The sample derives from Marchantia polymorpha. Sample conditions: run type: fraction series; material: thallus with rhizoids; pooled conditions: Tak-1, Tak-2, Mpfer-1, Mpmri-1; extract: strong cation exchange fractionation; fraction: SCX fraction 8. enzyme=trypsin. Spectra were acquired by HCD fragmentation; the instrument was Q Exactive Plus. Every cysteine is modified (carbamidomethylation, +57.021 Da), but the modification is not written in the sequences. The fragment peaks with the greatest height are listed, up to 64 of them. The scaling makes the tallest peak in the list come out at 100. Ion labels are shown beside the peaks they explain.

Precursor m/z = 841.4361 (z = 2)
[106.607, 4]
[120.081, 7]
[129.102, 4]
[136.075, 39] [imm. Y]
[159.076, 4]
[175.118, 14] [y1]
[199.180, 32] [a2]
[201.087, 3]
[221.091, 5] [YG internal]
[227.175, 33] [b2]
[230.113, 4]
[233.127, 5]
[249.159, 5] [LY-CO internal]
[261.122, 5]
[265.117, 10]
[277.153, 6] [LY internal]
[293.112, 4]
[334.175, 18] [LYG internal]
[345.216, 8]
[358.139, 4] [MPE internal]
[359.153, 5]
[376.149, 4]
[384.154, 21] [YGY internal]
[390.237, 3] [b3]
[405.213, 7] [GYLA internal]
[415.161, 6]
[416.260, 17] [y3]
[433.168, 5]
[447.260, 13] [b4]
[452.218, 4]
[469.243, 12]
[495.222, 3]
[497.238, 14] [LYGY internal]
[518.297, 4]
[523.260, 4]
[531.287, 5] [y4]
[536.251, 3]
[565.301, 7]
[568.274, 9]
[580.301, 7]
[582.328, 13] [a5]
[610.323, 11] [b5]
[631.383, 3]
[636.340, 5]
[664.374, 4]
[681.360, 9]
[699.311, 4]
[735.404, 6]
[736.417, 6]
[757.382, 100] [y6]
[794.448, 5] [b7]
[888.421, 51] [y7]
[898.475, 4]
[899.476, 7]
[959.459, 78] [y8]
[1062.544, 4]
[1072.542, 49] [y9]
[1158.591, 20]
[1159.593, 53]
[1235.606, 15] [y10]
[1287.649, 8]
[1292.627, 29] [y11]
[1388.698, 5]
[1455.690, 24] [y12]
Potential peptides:
  ILYGYLAMPEDIQR (confidence 99%)
Mods: none
Elemental formula: C77H120N18O22S
Precursor error: +1.9 ppm
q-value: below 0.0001
Observed mass: 1680.858 Da
Stretches of unproven order: P9-E10, I12-Q13